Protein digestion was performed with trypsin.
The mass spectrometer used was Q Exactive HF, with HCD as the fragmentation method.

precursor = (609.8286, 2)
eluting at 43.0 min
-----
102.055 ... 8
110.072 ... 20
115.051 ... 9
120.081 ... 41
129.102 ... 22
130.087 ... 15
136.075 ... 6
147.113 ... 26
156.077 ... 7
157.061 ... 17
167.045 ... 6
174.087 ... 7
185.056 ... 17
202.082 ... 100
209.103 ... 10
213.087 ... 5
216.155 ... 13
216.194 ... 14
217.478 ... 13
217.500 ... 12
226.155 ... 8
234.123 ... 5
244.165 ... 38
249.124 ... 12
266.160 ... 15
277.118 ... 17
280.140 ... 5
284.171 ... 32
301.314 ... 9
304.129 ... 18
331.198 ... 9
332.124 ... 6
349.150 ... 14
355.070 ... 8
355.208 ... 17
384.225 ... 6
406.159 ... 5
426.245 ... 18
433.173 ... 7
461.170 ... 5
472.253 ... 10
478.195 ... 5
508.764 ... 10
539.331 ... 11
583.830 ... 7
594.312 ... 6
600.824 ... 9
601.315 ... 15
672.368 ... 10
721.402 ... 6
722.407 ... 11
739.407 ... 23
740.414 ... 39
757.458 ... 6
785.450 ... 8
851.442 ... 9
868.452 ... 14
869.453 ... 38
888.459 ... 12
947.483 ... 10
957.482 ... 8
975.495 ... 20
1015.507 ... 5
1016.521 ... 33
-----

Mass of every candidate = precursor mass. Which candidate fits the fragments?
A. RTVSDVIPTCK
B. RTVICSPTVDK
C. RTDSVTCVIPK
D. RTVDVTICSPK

Chosen: D (RTVDVTICSPK). Series b and y, matched ions: 2 for A, 1 for B, 4 for C and 8 for D.

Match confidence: confident
Annotation: y1-H2O = 129.102, y1-NH3 = 130.087, y1 = 147.113, y2-H2O = 226.155, y2 = 244.165, y3 = 331.198, b7-H2O++ = 384.225, b4 = 472.253, precursor-H2O++ = 600.824, precursor-NH3++ = 601.315, b6 = 672.368, a7 = 757.458, b7 = 785.450, b8 = 888.459, b9-H2O = 957.482, b9 = 975.495
Apparently also in the isolation window: SNFEEALAAHK (2+), giving b2 = 202.082, y2 = 284.171, b3 = 349.150, y3 = 355.208, y4 = 426.245, b4 = 478.195, y5 = 539.331, y7 = 739.407, y8 = 868.452